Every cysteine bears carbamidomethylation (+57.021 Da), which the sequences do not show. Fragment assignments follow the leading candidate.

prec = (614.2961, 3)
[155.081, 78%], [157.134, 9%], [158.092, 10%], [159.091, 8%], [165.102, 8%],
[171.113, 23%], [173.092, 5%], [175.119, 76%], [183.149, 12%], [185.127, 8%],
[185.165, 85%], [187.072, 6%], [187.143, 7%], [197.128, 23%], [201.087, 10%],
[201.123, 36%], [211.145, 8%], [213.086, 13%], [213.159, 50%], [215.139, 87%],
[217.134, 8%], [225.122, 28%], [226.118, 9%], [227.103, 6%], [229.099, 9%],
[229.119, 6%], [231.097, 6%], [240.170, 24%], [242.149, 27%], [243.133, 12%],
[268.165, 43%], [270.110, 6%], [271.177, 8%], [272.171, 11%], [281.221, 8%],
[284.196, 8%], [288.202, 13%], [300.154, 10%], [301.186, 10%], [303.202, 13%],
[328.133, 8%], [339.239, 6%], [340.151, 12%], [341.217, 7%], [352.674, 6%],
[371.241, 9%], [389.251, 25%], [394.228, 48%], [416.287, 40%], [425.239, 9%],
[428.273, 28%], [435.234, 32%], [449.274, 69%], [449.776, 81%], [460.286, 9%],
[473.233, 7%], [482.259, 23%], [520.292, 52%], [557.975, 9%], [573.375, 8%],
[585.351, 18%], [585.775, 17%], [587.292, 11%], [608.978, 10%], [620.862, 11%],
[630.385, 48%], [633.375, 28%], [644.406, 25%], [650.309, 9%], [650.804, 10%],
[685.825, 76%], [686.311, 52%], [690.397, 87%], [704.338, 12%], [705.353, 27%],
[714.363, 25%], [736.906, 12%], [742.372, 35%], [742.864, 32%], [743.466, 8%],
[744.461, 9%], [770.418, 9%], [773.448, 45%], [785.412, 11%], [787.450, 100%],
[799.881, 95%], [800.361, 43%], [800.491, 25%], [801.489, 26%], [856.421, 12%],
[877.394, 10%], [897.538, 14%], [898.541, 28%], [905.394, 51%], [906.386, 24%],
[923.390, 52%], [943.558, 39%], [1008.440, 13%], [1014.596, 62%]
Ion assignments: y1 +R = 175.119, y2 +L = 288.202, y3 +T = 389.251, y4 +M = 520.292, y5 +L = 633.375, y6 +G = 690.397, y7 +P = 787.450, y7^2+ = 394.228, y11^2+ = 650.309, y12^2+ +A = 685.825, y13^2+ +I = 742.372, y14^2+ +D = 799.881, y15^2+ +L = 856.421, b2 +EL = 243.133, b8 = 923.390, y1-NH3 = 158.092, y2-NH3 = 271.177, y3-H2O = 371.241, y7-NH3 = 770.418, b2-H2O = 225.122, b3-H2O = 340.151, b8-H2O = 905.394, a2 = 215.139, int(PGL) = 268.165, int(DIA) = 300.154
Assignment: ELDIAETEMPGLMTLR and a sodium ion in place of a proton (+21.982 Da), position not fixed by the fragments
Posterior probability: 90%
Species: Ruegeria pomeroyi; Precursor neutral mass: 1839.866 Da

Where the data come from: The study covers Alteromonas macleodii and Ruegeria pomeroyi DSS-3. Conditions of this sample: strain: DSS-3; material: cells; medium: acetate. Proteolysis was carried out with trypsin. Spectrometer: Orbitrap Fusion.